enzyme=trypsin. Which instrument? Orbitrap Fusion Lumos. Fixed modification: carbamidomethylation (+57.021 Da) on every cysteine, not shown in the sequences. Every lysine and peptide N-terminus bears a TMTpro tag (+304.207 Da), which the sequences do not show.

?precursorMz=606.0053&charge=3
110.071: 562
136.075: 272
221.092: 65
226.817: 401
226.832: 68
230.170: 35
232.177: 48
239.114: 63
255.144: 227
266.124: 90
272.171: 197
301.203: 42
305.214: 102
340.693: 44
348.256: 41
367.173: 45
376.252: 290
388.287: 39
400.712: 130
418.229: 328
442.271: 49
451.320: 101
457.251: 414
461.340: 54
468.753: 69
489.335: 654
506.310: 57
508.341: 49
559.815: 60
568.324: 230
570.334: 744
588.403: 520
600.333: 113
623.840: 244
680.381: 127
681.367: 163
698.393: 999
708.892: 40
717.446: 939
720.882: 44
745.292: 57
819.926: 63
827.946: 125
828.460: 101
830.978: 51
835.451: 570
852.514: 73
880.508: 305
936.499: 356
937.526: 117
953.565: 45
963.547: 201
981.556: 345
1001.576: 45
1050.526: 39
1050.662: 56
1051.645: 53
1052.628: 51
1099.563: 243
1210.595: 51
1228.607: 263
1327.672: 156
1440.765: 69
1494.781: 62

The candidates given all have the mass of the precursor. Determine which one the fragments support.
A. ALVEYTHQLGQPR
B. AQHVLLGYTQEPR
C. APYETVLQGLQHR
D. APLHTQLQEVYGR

A - ALVEYTHQLGQPR. Counting the matched b and y ions gives 23 for A, 4 for B, 3 for C and 3 for D.

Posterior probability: 0.99
Explained peaks: 110.071 = imm(H), 136.075 = imm(Y), 239.114 = internal-TH, 255.144 = y2-NH3+, 266.124 = internal-HQ, 272.171 = y2+, 305.214 = tag ion, 348.256 = a1+, 367.173 = internal-THQ, 376.252 = b1+, 418.229 = y7++, 457.251 = y4+, 461.340 = a2+, 468.753 = y8++, 489.335 = b2+, 559.815 = b7++, 570.334 = y5+, 588.403 = b3+, 600.333 = precursor-NH3+++, 623.840 = b8++, 680.381 = b9++, 681.367 = y6-NH3+, 698.393 = y6+, 708.892 = b10++, 717.446 = b4+, 720.882 = y12++, 835.451 = y7+, 852.514 = a5+, 880.508 = b5+, 936.499 = y8+, 953.565 = a6+, 963.547 = b6-H2O+, 981.556 = b6+, 1099.563 = y9+, 1210.595 = y10-H2O+, 1228.607 = y10+, 1327.672 = y11+, 1440.765 = y12+